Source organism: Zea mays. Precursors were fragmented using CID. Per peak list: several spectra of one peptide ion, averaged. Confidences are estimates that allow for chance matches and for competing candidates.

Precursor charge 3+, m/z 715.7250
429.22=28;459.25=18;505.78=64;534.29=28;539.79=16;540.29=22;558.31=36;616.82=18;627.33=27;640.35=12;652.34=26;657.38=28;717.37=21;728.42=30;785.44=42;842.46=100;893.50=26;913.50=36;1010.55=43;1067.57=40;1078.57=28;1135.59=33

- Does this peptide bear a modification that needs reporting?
  No, none.

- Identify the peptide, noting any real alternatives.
  KHYPLGPVWGPAGGAVVSQPK
Assignment confidence: 0.99

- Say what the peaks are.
  459.25 → y4
558.31 → y5
657.38 → y6
728.42 → y7
785.44 → y8
842.46 → y9
913.50 → y10
1010.55 → y11
505.78 → y11^2
1067.57 → y12
534.29 → y12^2
627.33 → y13^2
429.22 → b3
1078.57 → b9
539.79 → b9^2
1135.59 → b10
616.82 → b11^2
652.34 → b12^2
640.35 → y6-NH3
540.29 → b9^2 isotope

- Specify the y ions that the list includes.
  y4, y5, y6, y7, y8, y9, y10, y11, y12 and y13.

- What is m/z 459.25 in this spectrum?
  The m/z 459.25 peak is y4, meaning the last 4 residues (SQPK), charge 1+.

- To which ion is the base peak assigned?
  m/z: 842.46 | Ion: y9 | Description: the last 9 residues (GGAVVSQPK), charge 1+

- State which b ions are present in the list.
  b3, b9, b10, b11 and b12.